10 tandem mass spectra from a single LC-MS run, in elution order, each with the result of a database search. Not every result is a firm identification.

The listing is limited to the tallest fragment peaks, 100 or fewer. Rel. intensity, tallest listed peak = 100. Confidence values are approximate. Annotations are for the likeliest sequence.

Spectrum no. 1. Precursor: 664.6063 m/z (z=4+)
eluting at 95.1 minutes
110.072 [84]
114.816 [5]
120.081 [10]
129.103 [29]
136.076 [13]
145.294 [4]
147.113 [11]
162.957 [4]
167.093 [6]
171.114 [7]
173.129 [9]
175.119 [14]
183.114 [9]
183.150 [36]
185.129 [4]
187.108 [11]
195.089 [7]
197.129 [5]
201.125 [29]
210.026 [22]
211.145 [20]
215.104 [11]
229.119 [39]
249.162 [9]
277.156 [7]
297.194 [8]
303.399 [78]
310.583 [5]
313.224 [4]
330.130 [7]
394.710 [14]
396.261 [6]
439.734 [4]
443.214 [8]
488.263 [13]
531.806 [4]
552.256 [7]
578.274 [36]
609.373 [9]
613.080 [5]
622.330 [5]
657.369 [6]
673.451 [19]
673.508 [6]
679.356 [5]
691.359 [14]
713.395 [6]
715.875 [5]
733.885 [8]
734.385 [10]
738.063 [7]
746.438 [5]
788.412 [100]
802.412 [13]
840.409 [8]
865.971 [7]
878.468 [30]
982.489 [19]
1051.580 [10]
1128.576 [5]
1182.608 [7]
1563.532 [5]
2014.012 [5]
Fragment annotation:
175.119  y1
578.274  y6
691.359  y7
788.412  y8
394.710  y8^2
982.489  y10
1182.608  y12
733.885  y16^2
802.412  y17^2
738.063  y23^3
229.119  b2
443.214  b4
1051.580  b10
201.125  a2
167.093  int. HG-CO
171.114  int. AV
183.150  int. PI-CO
187.108  int. VS
195.089  int. HG
211.145  int. PI
215.104  int. DV
297.194  int. PAK
330.130  int. DVD
396.261  int. PAKV
609.373  int. PAKVNV
110.072  immonium H
734.385  y16^2 isotope
Possible peptides:
1) LDVDPAKVNVHGGAVSIGHPIGMSGAR as its M+1 isotope	good, 90%
Bonds covered: 10 of 26

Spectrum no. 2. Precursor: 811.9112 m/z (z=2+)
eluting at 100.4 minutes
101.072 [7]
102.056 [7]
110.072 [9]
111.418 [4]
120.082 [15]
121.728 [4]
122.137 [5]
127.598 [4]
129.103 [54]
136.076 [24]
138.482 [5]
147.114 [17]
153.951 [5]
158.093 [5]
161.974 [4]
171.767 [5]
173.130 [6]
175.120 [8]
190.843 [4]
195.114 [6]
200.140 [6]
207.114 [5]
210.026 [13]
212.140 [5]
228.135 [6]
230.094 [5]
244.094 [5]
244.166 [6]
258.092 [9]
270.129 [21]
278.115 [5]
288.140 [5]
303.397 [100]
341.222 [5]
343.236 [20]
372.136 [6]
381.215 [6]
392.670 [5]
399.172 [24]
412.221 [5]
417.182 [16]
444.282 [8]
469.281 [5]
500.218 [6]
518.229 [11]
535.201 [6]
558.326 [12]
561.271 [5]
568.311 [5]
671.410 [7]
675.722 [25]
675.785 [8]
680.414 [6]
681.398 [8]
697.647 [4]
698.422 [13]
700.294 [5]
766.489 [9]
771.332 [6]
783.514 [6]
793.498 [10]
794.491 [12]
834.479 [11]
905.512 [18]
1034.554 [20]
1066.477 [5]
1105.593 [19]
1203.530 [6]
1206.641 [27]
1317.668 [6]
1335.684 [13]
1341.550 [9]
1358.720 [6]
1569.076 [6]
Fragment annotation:
147.114  y1
343.236  y3
444.282  y4
558.326  y5
671.410  y6
834.479  y7
905.512  y8
1034.554  y9
1105.593  y10
1206.641  y11
1335.684  y12
288.140  b2
417.182  b3
518.229  b4
129.103  y1-H2O
1317.668  y12-H2O
270.129  b2-H2O
399.172  b3-H2O
500.218  b4-H2O
700.294  b6-H2O
771.332  b7-H2O
412.221  int. NTPV
102.056  immonium E
136.076  immonium Y
Possible peptides:
1) (+27.99)-MKETAEAYLNTPVK	good, 85%
Precursor error: +3.5 ppm
Bonds covered: 11 of 13

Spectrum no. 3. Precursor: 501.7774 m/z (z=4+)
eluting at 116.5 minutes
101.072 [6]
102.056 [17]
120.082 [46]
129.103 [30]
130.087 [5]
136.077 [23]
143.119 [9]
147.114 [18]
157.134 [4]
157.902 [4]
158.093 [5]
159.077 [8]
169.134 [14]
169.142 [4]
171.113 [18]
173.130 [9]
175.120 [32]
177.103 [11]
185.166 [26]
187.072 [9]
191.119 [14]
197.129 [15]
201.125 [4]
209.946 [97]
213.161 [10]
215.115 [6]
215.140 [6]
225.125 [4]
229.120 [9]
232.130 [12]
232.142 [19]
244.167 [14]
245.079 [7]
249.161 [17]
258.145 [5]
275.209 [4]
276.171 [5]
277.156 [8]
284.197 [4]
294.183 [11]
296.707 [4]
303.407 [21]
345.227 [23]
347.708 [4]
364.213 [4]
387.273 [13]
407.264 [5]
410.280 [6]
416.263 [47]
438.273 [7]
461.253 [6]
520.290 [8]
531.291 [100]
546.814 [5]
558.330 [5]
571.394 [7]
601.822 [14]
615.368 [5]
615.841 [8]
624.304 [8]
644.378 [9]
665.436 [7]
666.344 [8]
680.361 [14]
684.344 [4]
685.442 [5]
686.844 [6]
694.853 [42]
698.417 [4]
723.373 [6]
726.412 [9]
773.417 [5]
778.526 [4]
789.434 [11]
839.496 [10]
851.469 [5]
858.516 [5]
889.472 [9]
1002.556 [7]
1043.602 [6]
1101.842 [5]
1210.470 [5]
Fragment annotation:
175.120  y1
232.142  y2
345.227  y3
416.263  y4
531.291  y5
644.378  y6
773.417  y7
726.412  b6
839.496  b7
1002.556  b8
558.330  b9^2
615.841  b10^2
680.361  b11^2
158.093  y1-NH3
215.115  y2-NH3
698.417  a6
102.056  immonium E
136.077  immonium Y
Possible peptides:
1) KRAPC(+57.02)IIYIDEIDAIGR as its M+1 isotope	firm, 99%
Bonds covered: 11 of 16

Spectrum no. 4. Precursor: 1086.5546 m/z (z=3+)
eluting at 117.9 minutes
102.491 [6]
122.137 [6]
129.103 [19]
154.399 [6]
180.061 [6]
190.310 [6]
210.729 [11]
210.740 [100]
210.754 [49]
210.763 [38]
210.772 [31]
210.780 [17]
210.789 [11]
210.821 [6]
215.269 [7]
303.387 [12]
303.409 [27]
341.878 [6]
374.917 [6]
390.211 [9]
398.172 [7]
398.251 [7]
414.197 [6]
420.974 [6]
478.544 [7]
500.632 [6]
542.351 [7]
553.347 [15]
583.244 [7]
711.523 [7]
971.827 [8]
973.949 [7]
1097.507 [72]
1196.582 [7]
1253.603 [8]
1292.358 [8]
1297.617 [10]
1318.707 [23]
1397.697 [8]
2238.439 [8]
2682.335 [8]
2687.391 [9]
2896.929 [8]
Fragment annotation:
390.211  y3
1097.507  y9
1196.582  y10
1297.617  y11
Possible peptides:
1) MKETAEAYLNTPVKNAVVTVPAYFNDSQR as its M+1 isotope	tentative, 55%

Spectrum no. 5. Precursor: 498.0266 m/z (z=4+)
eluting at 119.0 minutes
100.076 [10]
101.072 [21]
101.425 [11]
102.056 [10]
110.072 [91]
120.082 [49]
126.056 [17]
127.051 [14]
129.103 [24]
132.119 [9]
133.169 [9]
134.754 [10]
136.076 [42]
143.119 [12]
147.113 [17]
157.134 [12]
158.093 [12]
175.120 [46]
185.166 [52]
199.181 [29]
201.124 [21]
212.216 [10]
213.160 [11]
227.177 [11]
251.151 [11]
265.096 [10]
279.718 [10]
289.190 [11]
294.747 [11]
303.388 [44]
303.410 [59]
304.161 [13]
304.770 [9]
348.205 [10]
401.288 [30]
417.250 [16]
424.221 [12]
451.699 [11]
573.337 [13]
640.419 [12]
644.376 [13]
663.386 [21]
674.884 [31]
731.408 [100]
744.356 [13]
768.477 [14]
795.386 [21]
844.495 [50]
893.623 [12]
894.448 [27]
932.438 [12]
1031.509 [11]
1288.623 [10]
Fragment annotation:
175.120  y1
401.288  y3
573.337  y5
644.376  y6
731.408  y7
844.495  y8
213.160  b2
158.093  y1-NH3
185.166  a2
101.072  immonium Q
110.072  immonium H
120.082  immonium F
Possible peptides:
1) IVDRFQFTHLSAGDLLR as its M+1 isotope	good, 90%
Bonds covered: 7 of 16

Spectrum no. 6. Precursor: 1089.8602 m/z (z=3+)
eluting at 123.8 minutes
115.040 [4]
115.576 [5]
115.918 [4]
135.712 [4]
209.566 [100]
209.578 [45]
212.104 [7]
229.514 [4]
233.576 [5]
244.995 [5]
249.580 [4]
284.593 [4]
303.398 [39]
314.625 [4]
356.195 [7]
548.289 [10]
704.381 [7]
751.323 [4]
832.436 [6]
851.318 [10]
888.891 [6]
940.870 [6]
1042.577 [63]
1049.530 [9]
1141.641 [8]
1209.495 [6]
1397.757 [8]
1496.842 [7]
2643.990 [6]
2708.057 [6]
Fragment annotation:
548.289  y5
704.381  y7
832.436  y9
1042.577  y11
1141.641  y12
1397.757  y15
1496.842  y16
851.318  b8
1209.495  b11
356.195  int. VGAQ
Possible peptides:
1) GGSMHM(+15.99)YAPNFYGGNGIVGAQVPLGAGVGLAC(+57.02)K as its M+1 isotope	speculative, 35%
2) GGSM(+15.99)HMYAPNFYGGN(+0.98)GIVGAQVPLGAGVGLAC(+57.02)K	speculative, 30%
3) GGSM(+15.99)HMYAPNFYGGNGIVGAQVPLGAGVGLAC(+57.02)K as its M+1 isotope	speculative, 20%

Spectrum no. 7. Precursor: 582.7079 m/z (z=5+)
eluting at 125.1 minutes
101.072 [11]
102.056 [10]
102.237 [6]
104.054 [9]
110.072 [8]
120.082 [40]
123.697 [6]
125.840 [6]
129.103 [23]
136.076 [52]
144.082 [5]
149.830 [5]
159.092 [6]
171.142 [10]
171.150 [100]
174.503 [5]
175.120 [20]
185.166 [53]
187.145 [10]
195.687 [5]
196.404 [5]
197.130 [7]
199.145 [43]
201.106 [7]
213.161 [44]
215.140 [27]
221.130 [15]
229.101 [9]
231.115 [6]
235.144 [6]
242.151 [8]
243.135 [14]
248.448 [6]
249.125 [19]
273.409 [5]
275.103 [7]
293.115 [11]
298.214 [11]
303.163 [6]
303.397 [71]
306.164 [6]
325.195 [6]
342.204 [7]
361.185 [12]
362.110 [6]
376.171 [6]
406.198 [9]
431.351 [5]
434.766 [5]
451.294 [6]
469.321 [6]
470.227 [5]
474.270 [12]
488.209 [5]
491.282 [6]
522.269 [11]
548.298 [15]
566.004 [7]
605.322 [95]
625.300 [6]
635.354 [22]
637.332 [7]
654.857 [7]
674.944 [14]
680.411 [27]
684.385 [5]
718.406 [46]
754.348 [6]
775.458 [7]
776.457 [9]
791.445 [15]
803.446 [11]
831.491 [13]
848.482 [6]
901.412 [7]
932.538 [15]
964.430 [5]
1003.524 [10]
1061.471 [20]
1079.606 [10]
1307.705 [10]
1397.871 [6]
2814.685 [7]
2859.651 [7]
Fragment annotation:
175.120  y1
491.282  y4
548.298  y5
605.322  y6
303.163  y6^2
718.406  y7
831.491  y8
932.538  y9
1079.606  y10
1307.705  y12
199.145  b2
298.214  b3
171.150  a2
185.166  int. VL-CO
187.145  int. TL-CO
197.130  int. TL-H2O
201.106  int. PM-CO
213.161  int. VL
215.140  int. TL
221.130  int. FT-CO
229.101  int. PM
231.115  int. FT-H2O
243.135  int. LE
249.125  int. FT
342.204  int. VLE
376.171  int. PMF
470.227  int. PEDK
101.072  immonium Q
102.056  immonium E
104.054  immonium M
110.072  immonium H
120.082  immonium F
136.076  immonium Y
Possible peptides:
1) VVVLEPEDKHYYQPMFTLIGGGMKR as its M+2 isotope	good, 90%
Bonds covered: 11 of 24

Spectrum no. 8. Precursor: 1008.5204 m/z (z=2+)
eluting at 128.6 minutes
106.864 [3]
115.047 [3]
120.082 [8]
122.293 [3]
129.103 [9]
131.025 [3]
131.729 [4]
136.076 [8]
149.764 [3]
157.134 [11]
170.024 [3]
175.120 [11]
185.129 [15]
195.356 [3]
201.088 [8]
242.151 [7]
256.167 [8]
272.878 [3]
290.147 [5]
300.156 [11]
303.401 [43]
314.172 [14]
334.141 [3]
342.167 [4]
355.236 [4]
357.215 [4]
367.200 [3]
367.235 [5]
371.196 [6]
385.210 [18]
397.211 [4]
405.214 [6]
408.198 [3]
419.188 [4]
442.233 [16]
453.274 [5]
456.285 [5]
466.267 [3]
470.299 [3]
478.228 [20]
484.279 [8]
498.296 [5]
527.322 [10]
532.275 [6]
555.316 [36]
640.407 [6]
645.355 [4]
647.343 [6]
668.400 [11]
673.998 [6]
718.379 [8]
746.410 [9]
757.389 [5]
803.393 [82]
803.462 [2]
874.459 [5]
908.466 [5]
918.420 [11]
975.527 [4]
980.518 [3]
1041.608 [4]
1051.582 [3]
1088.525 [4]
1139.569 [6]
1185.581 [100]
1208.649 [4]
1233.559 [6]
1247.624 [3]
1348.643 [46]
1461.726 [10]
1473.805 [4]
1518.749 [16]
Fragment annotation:
175.120  y1
290.147  y2
478.228  y4
803.393  y7
918.420  y8
1088.525  y10
1185.581  y11
1348.643  y12
1461.726  y13
1518.749  y14
185.129  b2
256.167  b3
385.210  b4
498.296  b5
555.316  b6
668.400  b7
367.200  b4-H2O
157.134  a2
357.215  a4
470.299  a5
527.322  a6
640.407  a7
201.088  int. AE
300.156  int. ELG
314.172  int. IAE
371.196  int. AELG
136.076  immonium Y
Possible peptides:
1) AIAELGIYPAVDPLDSTS(+27.99)R	good, 85%
Precursor error: +2.5 ppm
Bonds covered: 13 of 18

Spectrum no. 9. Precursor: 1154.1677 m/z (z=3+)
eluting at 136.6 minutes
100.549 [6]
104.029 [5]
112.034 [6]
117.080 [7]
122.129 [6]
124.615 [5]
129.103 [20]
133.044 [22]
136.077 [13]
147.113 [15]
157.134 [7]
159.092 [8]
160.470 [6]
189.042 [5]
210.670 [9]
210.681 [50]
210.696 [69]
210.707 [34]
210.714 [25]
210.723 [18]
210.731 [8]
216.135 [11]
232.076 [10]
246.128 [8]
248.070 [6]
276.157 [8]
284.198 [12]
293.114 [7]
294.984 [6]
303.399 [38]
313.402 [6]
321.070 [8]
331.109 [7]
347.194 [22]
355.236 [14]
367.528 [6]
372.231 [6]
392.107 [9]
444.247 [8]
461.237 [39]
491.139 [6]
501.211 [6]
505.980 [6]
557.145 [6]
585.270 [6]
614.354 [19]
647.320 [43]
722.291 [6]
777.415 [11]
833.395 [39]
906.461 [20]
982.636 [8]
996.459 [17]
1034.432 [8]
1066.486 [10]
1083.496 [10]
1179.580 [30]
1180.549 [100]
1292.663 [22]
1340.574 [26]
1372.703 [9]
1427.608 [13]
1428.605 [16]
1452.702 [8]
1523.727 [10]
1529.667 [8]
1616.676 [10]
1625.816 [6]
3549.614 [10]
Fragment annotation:
147.113  y1
276.157  y2
347.194  y3
461.237  y4
647.320  y5
833.395  y6
996.459  y7
1083.496  y8
1180.549  y9
1340.574  y10
1427.608  y11
216.135  b2
444.247  b4
614.354  b6
777.415  b7
906.461  b8
1066.486  b9
1179.580  b10
1292.663  b11
1452.702  b12
1523.727  b13
129.103  y1-H2O
232.076  int. C(+57.02)A
248.070  int. C(+57.02)S
293.114  int. YE
321.070  int. C(+57.02)C(+57.02)
392.107  int. C(+57.02)AC(+57.02)
501.211  int. WNAE
133.044  immonium C(cam)
136.077  immonium Y
159.092  immonium W
1428.605  y11 isotope
Possible peptides:
1) SKLDGLYEC(+57.02)ILC(+57.02)AC(+57.02)C(+57.02)STSC(+57.02)PSYWWNAEK as its M+2 isotope	firm, 99%
Bonds covered: 21 of 27

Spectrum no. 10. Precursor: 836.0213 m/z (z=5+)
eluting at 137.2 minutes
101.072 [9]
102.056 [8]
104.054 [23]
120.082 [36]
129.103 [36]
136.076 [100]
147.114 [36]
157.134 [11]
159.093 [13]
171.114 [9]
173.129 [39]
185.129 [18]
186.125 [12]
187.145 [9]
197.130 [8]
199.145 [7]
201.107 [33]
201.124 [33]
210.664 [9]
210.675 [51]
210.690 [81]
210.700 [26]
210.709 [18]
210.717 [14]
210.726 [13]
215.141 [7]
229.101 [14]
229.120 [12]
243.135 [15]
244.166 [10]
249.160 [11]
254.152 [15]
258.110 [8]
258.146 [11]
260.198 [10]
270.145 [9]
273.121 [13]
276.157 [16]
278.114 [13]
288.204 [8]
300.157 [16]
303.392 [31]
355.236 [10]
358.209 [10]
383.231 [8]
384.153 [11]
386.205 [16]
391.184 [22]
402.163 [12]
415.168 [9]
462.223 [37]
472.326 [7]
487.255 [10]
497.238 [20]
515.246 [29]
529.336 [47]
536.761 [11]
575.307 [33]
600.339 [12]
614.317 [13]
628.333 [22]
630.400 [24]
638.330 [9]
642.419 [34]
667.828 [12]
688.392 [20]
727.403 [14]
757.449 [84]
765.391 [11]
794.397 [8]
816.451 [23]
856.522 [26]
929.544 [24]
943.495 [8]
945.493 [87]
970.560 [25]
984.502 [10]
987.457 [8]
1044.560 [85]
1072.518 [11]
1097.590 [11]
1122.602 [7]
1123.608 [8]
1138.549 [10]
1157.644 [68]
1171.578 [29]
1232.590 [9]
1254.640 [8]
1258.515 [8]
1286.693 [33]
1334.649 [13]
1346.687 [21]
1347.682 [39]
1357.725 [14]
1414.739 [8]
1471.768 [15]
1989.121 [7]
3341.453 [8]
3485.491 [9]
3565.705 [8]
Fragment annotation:
147.114  y1
260.198  y2
529.336  y5
642.419  y6
757.449  y7
856.522  y8
970.560  y9
185.129  b2
300.157  b3
1072.518  b9
536.761  b9^2
1171.578  b10
1334.649  b11
667.828  b11^2
129.103  y1-H2O
794.397  b14-H2O^2
157.134  a2
270.145  int. PTA
383.231  int. LPTA
101.072  immonium Q
102.056  immonium E
104.054  immonium M
136.076  immonium Y
Possible peptides:
1) LADLMERDQVYLASLETLDN(+0.98)GKPYSMSYNVDLPTAIK as its M+1 isotope	good, 85%
Bonds covered: 12 of 36

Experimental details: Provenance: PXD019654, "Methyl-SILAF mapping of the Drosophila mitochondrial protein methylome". Species: Drosophila melanogaster. Protein digestion was performed with trypsin. Precursors were fragmented using HCD.